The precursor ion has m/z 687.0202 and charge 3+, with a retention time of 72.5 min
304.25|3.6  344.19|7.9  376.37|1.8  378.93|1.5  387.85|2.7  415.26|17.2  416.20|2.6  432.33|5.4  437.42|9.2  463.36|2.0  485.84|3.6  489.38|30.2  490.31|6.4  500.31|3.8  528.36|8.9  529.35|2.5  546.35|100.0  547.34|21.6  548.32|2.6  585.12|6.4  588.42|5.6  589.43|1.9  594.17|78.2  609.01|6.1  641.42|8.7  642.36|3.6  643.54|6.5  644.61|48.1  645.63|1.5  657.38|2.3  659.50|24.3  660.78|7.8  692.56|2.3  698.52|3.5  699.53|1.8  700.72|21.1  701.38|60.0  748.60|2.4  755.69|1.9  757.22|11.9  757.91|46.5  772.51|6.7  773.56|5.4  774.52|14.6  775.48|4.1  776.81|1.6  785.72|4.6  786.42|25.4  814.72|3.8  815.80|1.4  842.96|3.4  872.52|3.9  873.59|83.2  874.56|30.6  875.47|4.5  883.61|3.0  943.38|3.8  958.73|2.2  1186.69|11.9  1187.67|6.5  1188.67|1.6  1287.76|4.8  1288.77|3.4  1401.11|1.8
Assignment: [TMT6plex]-GSDVWVPMDAILGGQER [0.99]
Monoisotopic mass: 2058.0407 Da
Precursor mass error: -0.9 ppm
Share of listed intensity explained: 72%
Organism: Pelagomonas calceolata
Neutral mass: 2058.039 Da
Stretches of unproven order: G1-V4, P7-M8, E16-R17
Explained peaks: {"304.25": "y(2)", "415.26": "y(3)-NH3", "416.20": "y(3)-NH3 M+1", "432.33": "y(3)", "437.42": "b(6)^2", "489.38": "y(4) or b(3)", "528.36": "y(5)-H2O", "546.35": "y(5)", "547.34": "y(5) M+1", "588.42": "b(4)", "589.43": "b(4) M+1", "594.17": "y(11)^2", "609.01": "b(9)^2", "641.42": "y(6)-H2O", "642.36": "y(6)-H2O M+1", "643.54": "y(12)^2", "644.61": "b(10)^2", "659.50": "y(6)", "700.72": "b(11)^2", "748.60": "b(12)-H2O^2", "757.22": "b(12)^2", "772.51": "y(7)", "774.52": "b(5)", "775.48": "b(5) M+1", "814.72": "b(14)^2", "873.59": "b(6)", "874.56": "b(6) M+1", "958.73": "y(9)", "1186.69": "y(11)", "1187.67": "y(11) M+1", "1287.76": "b(10)", "1288.77": "b(10) M+1"}

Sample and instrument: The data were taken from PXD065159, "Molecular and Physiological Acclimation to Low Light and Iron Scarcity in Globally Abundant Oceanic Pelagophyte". The sample was sourced from Pelagomonas calceolata. Digestion enzyme: trypsin. The instrument was LTQ Orbitrap Velos, and the fragmentation method was CID. Fragment tolerance: 0.5 m/z.